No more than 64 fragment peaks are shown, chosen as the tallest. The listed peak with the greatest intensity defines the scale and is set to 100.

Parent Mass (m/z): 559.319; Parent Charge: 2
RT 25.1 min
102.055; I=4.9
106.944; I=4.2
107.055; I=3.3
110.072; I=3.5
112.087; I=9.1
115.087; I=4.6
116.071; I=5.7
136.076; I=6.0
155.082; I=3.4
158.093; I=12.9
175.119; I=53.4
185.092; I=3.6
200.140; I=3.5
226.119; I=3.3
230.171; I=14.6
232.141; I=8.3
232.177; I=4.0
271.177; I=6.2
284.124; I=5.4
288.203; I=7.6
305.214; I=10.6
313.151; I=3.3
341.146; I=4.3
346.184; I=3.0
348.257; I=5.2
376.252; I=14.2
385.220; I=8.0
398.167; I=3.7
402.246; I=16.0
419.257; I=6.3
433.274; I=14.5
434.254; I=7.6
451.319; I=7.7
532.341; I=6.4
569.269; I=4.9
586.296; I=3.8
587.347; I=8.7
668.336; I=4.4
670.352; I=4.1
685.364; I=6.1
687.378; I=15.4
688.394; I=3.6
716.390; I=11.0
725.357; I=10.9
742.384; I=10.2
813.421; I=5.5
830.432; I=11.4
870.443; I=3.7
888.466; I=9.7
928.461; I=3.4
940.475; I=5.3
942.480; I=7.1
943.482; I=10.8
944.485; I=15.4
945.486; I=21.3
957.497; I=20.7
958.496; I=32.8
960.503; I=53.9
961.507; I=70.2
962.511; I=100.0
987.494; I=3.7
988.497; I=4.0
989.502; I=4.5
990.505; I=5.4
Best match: [TMTpro]-AGPGENLR 99%
Formula: C41[13C]7H81N13[15N]2O15; Calculated mass: 1116.6212 Da; Share of listed intensity explained: 32%; Backbone bonds with an ion: 6 of 7; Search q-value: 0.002; Measured neutral mass: 1116.623 Da
Peaks accounted for:
imm(E): 102.055
imm(R-NH3): 112.087
y1-NH3: 158.093
y1: 175.119
y2-NH3: 271.177
int(PGE): 284.124
y2: 288.203
tag ion: 305.214
int(GPGE): 341.146
a1: 348.257
b1: 376.252
y3-NH3: 385.220
int(PGEN): 398.167
y3: 402.246
b2: 433.274
b4: 587.347
y6-NH3: 668.336
y6: 685.364
a5: 688.394
b5: 716.390
y7-NH3: 725.357
y7: 742.384
b6: 830.432

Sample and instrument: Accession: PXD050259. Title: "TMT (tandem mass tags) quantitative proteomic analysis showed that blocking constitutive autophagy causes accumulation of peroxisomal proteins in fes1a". Biological source: Arabidopsis thaliana. Sample details: material: seedlings; medium: MS solid medium. The proteins had been digested by trypsin. Which instrument and fragmentation? Q Exactive HF and HCD.